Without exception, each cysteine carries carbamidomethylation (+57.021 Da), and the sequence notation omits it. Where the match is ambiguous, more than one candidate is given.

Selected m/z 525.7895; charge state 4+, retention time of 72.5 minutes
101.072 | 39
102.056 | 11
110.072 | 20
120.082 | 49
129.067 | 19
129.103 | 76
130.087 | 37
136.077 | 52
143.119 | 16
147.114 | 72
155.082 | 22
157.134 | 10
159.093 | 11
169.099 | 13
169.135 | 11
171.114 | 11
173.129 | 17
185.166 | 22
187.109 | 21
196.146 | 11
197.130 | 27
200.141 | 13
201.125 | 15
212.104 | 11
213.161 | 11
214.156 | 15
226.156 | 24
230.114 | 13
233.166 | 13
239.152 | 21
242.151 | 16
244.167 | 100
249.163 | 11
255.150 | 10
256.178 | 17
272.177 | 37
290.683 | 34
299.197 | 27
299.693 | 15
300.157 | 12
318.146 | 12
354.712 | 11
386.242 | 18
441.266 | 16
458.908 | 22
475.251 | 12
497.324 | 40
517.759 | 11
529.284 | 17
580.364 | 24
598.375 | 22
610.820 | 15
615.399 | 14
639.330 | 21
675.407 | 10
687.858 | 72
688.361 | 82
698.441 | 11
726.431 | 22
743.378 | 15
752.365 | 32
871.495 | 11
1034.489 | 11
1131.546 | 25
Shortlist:
1. VRIQTQPGYAN[Deamidated]TLRDAAPK | firm
Formula: C91H150N28O29
Intensity explained: 68%
Observed mass: 2099.129 Da
Explained peaks: 244.167 is y2, 688.361 is y13(2+) M+1, 129.103 is y1-18, 687.858 is y13(2+), 147.114 is y1, 136.077 is Imm-Y, 120.082 is b2-17(2+), 497.324 is b4, 101.072 is Imm-Q, 130.087 is y1-17, 290.683 is b5-18(2+), 580.364 is b5-18, 226.156 is y2-18, 598.375 is b5, 726.431 is b6, 458.908 is y13(3+), 155.082 is internal PG, 639.330 is y12(2+), 239.152 is b2-17, 386.242 is y4, 256.178 is b2, 529.284 is y10(2+), 242.151 is internal IQ, 610.820 is y11(2+), 743.378 is y14-17(2+), 214.156 is internal IQ-28, 299.693 is b5(2+), 169.099 is internal AP, 230.114 is internal QT, 318.146 is internal PGY, 354.712 is b6-18(2+), 249.163 is b4(2+), 871.495 is y8, 212.104 is internal QT-18

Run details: The sample material stems from Homo sapiens. Experimental condition: method: Q Exactive, LC-MS/MS. Enzyme used for proteolysis: trypsin. Peptides were fragmented with HCD.